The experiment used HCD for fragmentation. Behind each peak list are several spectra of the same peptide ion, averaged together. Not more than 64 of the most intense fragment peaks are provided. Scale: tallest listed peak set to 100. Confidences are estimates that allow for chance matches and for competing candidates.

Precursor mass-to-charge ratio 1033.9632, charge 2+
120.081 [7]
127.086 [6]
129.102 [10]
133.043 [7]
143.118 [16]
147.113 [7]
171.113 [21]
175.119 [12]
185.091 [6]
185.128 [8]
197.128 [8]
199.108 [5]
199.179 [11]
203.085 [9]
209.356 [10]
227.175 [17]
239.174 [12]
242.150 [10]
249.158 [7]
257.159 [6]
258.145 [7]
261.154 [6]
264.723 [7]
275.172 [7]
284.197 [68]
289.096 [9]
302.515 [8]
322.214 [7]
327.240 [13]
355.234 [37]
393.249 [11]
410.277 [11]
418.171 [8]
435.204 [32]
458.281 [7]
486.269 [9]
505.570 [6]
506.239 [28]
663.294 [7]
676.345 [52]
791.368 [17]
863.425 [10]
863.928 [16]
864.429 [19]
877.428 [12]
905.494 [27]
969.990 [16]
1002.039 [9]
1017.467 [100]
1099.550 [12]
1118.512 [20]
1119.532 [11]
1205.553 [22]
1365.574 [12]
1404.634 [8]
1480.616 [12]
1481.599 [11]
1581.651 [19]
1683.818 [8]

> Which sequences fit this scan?
GLLAMTDC[Carbamidomethyl]STPEDGLAC[Carbamidomethyl]QK
Confidence in the match: firm, 99%
Lower-ranked matches: none close

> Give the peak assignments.
y1-H2O	129.102
immonium C(cam)	133.043
a2	143.118
y1	147.113
b2	171.113
internal LA	185.128
internal TP	199.108
internal LL-CO	199.179
internal AM	203.085
internal LL	227.175
internal GLA	242.150
y2-H2O	257.159
y2-NH3	258.145
y2	275.172
b3	284.197
internal C[Carbamidomethyl]Q	289.096
a4	327.240
b4	355.234
y3-NH3	418.171
y3	435.204
a5	458.281
b5	486.269
y4	506.239
y6	676.345
y7	791.368
y9	1017.467
y10	1118.512
y10 iso1	1119.532
y11	1205.553
y12	1365.574
y13	1480.616
y13 iso1	1481.599
y14	1581.651

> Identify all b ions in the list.
b2, b3, b4 and b5.